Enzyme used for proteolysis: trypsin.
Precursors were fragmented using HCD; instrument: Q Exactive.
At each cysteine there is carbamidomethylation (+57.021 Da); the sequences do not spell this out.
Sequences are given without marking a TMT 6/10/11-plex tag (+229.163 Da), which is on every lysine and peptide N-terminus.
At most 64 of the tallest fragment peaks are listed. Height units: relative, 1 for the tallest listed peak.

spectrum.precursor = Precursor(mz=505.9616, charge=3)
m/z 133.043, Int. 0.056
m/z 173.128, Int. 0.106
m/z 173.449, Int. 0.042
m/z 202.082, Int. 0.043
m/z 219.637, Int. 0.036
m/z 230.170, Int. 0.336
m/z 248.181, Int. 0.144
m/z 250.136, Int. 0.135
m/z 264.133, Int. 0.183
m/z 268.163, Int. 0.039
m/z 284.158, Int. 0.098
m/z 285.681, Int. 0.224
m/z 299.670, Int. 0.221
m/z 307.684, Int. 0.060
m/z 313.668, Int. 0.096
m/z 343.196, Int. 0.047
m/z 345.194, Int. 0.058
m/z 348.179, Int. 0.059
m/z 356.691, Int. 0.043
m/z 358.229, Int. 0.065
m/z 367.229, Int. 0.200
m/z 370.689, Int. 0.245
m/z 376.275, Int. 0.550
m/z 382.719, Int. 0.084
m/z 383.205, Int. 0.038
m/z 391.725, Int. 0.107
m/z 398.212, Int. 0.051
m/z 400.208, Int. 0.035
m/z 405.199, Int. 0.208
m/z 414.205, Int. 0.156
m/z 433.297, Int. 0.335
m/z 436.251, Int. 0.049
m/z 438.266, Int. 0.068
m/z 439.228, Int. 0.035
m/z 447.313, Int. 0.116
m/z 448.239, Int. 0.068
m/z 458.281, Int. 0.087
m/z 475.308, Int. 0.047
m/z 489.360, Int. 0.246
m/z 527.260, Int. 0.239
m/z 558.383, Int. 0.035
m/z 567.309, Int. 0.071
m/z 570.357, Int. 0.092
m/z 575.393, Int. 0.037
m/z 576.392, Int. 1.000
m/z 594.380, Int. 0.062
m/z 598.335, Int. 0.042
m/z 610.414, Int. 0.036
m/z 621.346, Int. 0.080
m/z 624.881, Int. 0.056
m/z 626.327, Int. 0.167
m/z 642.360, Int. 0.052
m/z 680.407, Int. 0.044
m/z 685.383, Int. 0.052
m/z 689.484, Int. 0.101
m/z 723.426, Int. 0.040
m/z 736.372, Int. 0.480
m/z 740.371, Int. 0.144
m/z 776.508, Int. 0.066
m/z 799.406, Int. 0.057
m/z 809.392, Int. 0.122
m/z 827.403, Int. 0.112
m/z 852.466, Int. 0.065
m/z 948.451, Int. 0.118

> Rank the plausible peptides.
HCVNSISLK
ID confidence: confident, 99%
Other contenders: -

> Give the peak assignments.
y1 at 376.275, y2 at 489.360, y3 at 576.392, y5 at 776.508, b1 at 367.229, b2 at 527.260, b2(2+) at 264.133, b3 at 626.327, b3(2+) at 313.668, b4 at 740.371, b4(2+) at 370.689, b5 at 827.403, b5(2+) at 414.205, y3-18 at 558.383, b5-18 at 809.392, b5-18(2+) at 405.199, a3 at 598.335, a5 at 799.406, NS internal at 202.082, imm. C(cam) at 133.043, intact tag at 230.170

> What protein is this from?
Peptide methionine sulfoxide reductase B2, chloroplastic (MSRB2, Q9C5C8), residues 186 to 194 (not unique: other genes encoding it, 3).

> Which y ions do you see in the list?
y1, y2, y3 and y5.

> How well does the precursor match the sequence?
A theoretical m/z of 505.9621 puts the error at -1.0 ppm.

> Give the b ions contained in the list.
b1, b2, b3, b4 and b5.